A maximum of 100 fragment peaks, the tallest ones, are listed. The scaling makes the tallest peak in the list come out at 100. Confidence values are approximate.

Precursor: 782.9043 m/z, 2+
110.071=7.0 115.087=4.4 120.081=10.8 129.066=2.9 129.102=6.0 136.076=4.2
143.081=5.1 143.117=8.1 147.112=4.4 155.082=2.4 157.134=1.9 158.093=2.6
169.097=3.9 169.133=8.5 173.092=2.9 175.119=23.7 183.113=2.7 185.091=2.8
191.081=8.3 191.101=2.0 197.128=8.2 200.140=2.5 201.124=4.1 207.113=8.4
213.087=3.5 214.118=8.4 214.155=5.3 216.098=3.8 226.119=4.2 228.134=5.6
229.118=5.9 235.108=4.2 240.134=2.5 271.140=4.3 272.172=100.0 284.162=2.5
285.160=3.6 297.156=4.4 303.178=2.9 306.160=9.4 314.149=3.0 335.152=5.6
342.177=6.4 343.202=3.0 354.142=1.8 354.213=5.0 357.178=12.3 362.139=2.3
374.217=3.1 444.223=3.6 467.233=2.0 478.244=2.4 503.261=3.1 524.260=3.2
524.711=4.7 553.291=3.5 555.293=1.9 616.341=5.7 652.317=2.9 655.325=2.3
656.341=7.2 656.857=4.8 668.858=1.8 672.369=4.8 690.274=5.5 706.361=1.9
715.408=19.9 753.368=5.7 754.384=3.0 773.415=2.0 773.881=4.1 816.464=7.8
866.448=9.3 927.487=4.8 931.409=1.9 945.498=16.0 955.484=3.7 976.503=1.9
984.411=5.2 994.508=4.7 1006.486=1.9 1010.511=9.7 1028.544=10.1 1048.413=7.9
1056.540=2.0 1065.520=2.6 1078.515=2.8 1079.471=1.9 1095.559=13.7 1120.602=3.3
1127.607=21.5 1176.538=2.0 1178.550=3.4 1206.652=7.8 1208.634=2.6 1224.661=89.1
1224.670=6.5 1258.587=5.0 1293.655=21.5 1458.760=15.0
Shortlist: {"VEQLTQLTQHDPR": 0.99}
Modifications: none
Monoisotopic mass: 1563.8005 Da
Precursor mass error: -4.1 ppm
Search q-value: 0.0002
Source protein: non-specific serine/threonine protein kinase (afsK4, A0ABY3Z683)
Order taken from the database: V1-E2, H10-D11
What each peak is: 175.119 is y_1; 272.172 is y_2; 524.260 is y_4; 652.317 is y_5; 753.368 is y_6; 866.448 is y_7; 994.508 is y_8; 1095.559 is y_9; 1208.634 is y_10; 668.858 is y_11++; 229.118 is b_2; 357.178 is b_3; 1293.655 is b_11; 158.093 is y_1-NH3; 976.503 is y_8-H2O; 1078.515 is y_9-NH3; 553.291 is b_5-H2O; 201.124 is a_2; 110.071 is Imm-H

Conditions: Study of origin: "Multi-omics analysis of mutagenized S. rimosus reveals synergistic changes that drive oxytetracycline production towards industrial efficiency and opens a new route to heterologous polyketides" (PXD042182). Taxon: Streptomyces rimosus subsp. rimosus. Conditions of this sample: material: cells. Peptides were generated by digestion with trypsin. The instrument in this experiment was Q Exactive HF. The software merged each recognised isotope cluster into one peak at charge 1.